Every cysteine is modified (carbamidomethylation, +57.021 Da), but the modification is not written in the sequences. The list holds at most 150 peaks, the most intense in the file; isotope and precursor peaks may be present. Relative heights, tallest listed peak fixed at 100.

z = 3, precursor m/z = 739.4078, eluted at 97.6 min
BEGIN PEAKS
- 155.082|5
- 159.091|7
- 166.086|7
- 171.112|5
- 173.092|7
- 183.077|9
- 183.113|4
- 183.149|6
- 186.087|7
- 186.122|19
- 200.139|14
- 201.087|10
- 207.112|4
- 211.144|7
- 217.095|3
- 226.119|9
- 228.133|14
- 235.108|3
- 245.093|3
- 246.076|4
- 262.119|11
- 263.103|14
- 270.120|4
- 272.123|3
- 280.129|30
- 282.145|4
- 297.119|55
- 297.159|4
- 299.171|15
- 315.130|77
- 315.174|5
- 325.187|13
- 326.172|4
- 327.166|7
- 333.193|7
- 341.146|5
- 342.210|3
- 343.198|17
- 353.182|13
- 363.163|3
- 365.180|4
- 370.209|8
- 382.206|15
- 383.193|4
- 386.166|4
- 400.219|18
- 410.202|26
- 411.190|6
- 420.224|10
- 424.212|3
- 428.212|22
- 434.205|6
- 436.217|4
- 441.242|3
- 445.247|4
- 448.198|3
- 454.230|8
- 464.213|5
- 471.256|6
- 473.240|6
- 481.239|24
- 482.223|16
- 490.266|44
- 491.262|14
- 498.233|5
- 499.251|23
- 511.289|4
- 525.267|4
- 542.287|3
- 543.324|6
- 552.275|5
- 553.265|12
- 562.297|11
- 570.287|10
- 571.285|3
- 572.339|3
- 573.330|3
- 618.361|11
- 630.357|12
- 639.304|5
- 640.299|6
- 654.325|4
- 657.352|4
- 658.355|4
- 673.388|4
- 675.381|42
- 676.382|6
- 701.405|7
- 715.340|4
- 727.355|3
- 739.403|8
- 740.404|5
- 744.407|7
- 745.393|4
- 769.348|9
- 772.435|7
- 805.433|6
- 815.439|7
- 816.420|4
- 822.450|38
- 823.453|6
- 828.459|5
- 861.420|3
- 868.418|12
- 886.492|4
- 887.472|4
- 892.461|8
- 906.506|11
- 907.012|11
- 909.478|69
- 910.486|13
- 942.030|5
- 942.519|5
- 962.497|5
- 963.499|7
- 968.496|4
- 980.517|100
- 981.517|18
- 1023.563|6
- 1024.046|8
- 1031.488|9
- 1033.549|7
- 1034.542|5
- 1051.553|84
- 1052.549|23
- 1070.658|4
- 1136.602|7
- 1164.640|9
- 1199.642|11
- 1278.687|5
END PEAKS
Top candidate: VAYAGVEVDELGKVLTPTQVK [very likely]
Modifications: none
Molecular formula: C100H166N24O32
Monoisotopic mass: 2215.2100 Da
Error: -3.8 ppm
Bond coverage: 7 of 20
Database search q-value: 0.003
Protein match: Phosphatidylethanolamine-binding protein 1 (Pebp1, A0A8C2MPJ6)
Species: Cricetulus griseus
Residues whose order the peaks leave open: V1-A2, G5-V6, E7-L11, G12-L15, P17-K21
Peak annotations:
171.112	b2
572.339	y5
657.352	b13-H2O(2+)
673.388	y6
772.435	b15(2+)
828.459	y15(2+)
906.506	y17(2+)
907.012	y17(2+) M+1
942.030	y18(2+)
1023.563	y19(2+)
1070.658	y10
Probable second peptide in the scan: EANLAASFGKPINF, charge 2, m/z 739.88; its peaks: y1 166.086, b2 201.087, y2 280.129, b3 315.130, b4 428.212, y4 490.266, b5 499.251, b6 570.287, y5 618.361, y6 675.381, y7 822.450, y8 909.478, y9 980.517, y10 1051.553, y11 1164.640, b12 1199.642, y12 1278.687

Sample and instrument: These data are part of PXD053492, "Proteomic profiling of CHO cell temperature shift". The material is from Cricetulus griseus. Experimental condition: strain: CHO-K1 (monoclonal antibody producing); material: cells; medium: SFM-II; treatment: temperature shift to 31 °C. The protease used was trypsin. Fragmentation was carried out by HCD, with Orbitrap Eclipse as the instrument.